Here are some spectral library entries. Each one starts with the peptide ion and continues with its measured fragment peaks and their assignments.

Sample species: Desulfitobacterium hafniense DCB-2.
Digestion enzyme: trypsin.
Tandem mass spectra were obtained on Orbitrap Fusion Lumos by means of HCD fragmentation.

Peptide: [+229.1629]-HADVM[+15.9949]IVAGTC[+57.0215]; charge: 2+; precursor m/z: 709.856
(110.072 2) "immonium H"
(116.017 2)
(133.044 9) "immonium C(cam)"
(141.067 2) "internal GT-H2O"
(144.012 1)
(159.077 3) "internal GT"
(162.023 11)
(171.113 2) "internal VA"
(178.253 11)
(179.049 61) "y1"
(185.166 3)
(202.018 2)
(205.065 1)
(219.044 12)
(230.115 3) "internal AGT"
(230.171 13) "cleaved tag"
(233.133 2)
(262.087 11) "y2-H2O"
(277.152 19)
(280.097 18) "y2"
(301.208 2)
(303.683 2)
(312.689 15)
(319.108 23) "y3-H2O"
(326.686 50)
(337.119 4) "y3"
(339.236 4) "a1"
(346.210 2)
(367.231 13) "b1"
(368.204 9)
(376.277 1)
(390.146 10) "y4-H2O"
(391.199 3) "b5-H2O^2"
(400.204 100) "b5^2"
(408.157 1) "y4"
(410.750 7)
(438.269 10) "b2"
(442.749 4)
(455.296 3)
(456.746 7) "b6^2"
(460.284 2)
(525.299 2) "a3"
(553.296 59) "b3"
(624.369 8) "a4"
(651.380 2)
(652.364 49) "b4"
(691.413 1)
(707.406 2)
(735.401 34) "b5-CH4SO"
(781.390 2) "b5-H2O"
(794.476 2)
(799.400 57) "b5"
(820.490 8)
(848.486 18) "b6-CH4SO"
(884.490 8) "a6"
(912.484 18) "b6"
(919.559 3)
(947.555 13) "b7-CH4SO"
(983.556 3) "a7"
(1011.551 8) "b7"
(1018.591 6) "b8-CH4SO"
(1075.613 2) "b9-CH4SO"
(1082.590 5) "b8"
(1260.719 1)
Reliability: 0.99

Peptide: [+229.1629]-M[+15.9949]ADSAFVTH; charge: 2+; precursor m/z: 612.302
(110.072 68) "immonium H"
(116.071 6)
(120.081 31) "immonium F"
(136.076 11)
(156.077 100) "y1"
(166.062 4)
(167.094 6)
(173.150 8)
(175.120 6)
(178.248 4)
(178.254 29)
(186.154 5)
(188.160 4)
(195.089 6)
(213.088 5)
(230.171 78) "cleaved tag"
(237.136 5)
(239.115 22) "y2-H2O"
(257.126 28) "y2"
(257.172 4)
(313.209 7)
(315.261 6)
(330.235 7)
(376.278 46)
(402.221 17)
(408.276 20)
(414.293 4)
(433.300 13)
(476.804 10)
(499.274 27) "b3-CH4SO"
(513.337 21)
(526.840 4)
(530.281 4)
(563.272 8) "b3"
(564.358 5)
(580.367 18)
(586.306 26) "b4-CH4SO"
(629.348 14)
(639.332 4)
(644.320 4)
(645.308 11)
(650.305 12) "b4"
(657.343 48) "b5-CH4SO"
(693.345 7) "a5"
(695.396 4)
(703.331 4) "b5-H2O"
(721.341 21) "b5"
(776.415 21)
(791.392 7)
(804.411 50) "b6-CH4SO"
(823.457 5)
(840.411 4) "a6"
(843.481 4)
(849.394 4)
(866.422 4)
(868.409 19) "b6"
(875.485 6)
(903.480 12) "b7-CH4SO"
(995.506 7)
(1048.534 4)
(1065.556 10)
(1066.545 22)
(1069.558 17)
(1070.547 13)
Reliability: 0.99

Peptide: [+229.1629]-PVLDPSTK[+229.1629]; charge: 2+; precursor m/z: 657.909
(112.113 3)
(116.071 3)
(173.150 6)
(175.120 4)
(176.160 4)
(178.254 17)
(186.067 3)
(186.154 5)
(188.160 9)
(229.169 3)
(230.171 100) "cleaved tag"
(230.178 6)
(247.198 3)
(259.197 3)
(287.193 20)
(350.253 4)
(365.241 4)
(372.283 19)
(376.278 16) "y1"
(389.224 40)
(398.299 15) "a2"
(400.278 24)
(403.222 8)
(422.262 3)
(424.744 4)
(426.294 22) "b2"
(443.320 5)
(471.315 22)
(474.756 7)
(475.249 17)
(477.326 7) "y2"
(495.246 15)
(503.285 4)
(539.378 10) "b3"
(539.770 6)
(540.338 4)
(548.276 11)
(557.364 11)
(564.359 6) "y3"
(582.421 4)
(585.359 24)
(588.278 22)
(596.290 5)
(596.792 26)
(618.380 7)
(641.386 5)
(643.401 3) "y4-H2O"
(647.311 3)
(651.316 4)
(654.406 57) "b4"
(661.412 91) "y4"
(749.334 4)
(766.360 14)
(776.439 8) "y5"
(835.366 4)
(889.521 7) "y6"
(1020.433 4)
(1034.448 5)
(1037.458 5)
(1038.454 9)
(1085.643 7)
(1156.685 14)
(1157.682 15)
(1160.692 5)
Reliability: 0.99

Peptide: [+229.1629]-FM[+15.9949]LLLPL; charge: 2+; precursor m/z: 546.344
(100.730 6)
(100.752 6)
(101.544 7)
(102.071 6)
(104.756 6)
(106.159 6)
(111.375 6)
(112.930 12)
(113.060 9)
(114.092 6) "y1-H2O"
(115.871 7)
(117.179 7)
(119.893 7)
(119.947 7)
(125.001 7)
(125.593 6)
(125.711 7)
(133.087 21)
(134.051 9)
(134.379 9)
(135.844 8)
(135.898 7)
(138.422 8)
(155.201 11)
(155.212 9)
(155.222 10)
(161.065 9)
(166.523 13)
(167.226 8)
(167.551 8)
(169.772 8)
(174.508 9)
(177.113 9)
(178.249 36)
(178.255 100)
(179.144 10)
(188.252 9)
(191.649 9)
(226.470 10)
(226.650 10)
(229.156 64) "y2"
(230.172 15) "cleaved tag"
(256.150 12)
(303.986 10)
(394.096 13)
(508.457 10)
(517.444 11)
(522.850 12)
(524.278 11) "b2"
(573.362 22) "b3-CH4SO"
(609.366 20) "a3"
(609.467 11)
(637.361 18) "b3"
(750.445 16) "b4"
Reliability: 0.95

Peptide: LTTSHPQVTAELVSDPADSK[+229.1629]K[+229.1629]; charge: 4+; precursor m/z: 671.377
(102.055 2) "immonium E"
(110.072 3) "immonium H"
(173.093 3) "internal TA"
(185.166 3)
(187.145 4) "a2"
(201.088 4) "internal AE"
(215.140 5) "b2"
(226.120 5) "internal PQ"
(230.172 12) "cleaved tag"
(284.126 3) "internal DPA"
(302.136 3) "internal TAE"
(325.189 4) "internal PQV"
(368.568 3) "y6^3"
(376.278 5) "y1"
(410.790 24) "y3^2"
(443.285 3)
(463.311 2)
(468.303 9) "y4^2"
(474.254 3) "b9-H2O^2"
(503.822 10) "y5^2"
(512.286 5) "a5"
(522.271 4) "b5-H2O"
(540.281 8) "b5"
(551.848 5)
(552.349 100) "y6^2"
(609.863 9) "y7^2"
(626.318 3) "internal PQVTAE"
(645.901 3)
(653.379 31) "y8^2"
(662.447 2)
(663.445 2)
(665.454 3)
(666.452 3)
(702.914 13) "y9^2"
(722.397 2)
(733.367 3)
(751.378 3)
(759.456 3) "y10^2"
(765.394 5) "b7"
(820.572 3) "y3"
(834.416 3)
(836.468 3) "a8"
(864.463 8) "b8"
(874.526 2)
(928.033 2)
(929.537 2)
(945.565 8)
(946.564 9)
(947.499 5) "b9-H2O"
(948.572 8)
(949.571 10)
(951.459 2)
(965.511 5) "b9"
(1018.538 3) "b10-H2O"
(1036.549 8) "b10"
(1052.507 2)
(1103.690 3) "y6"
(1137.597 3) "a11"
(1148.620 2)
(1150.632 2)
(1151.631 3)
(1165.592 27) "b11"
(1250.690 3) "a12"
(1278.676 7) "b12"
Reliability: 0.99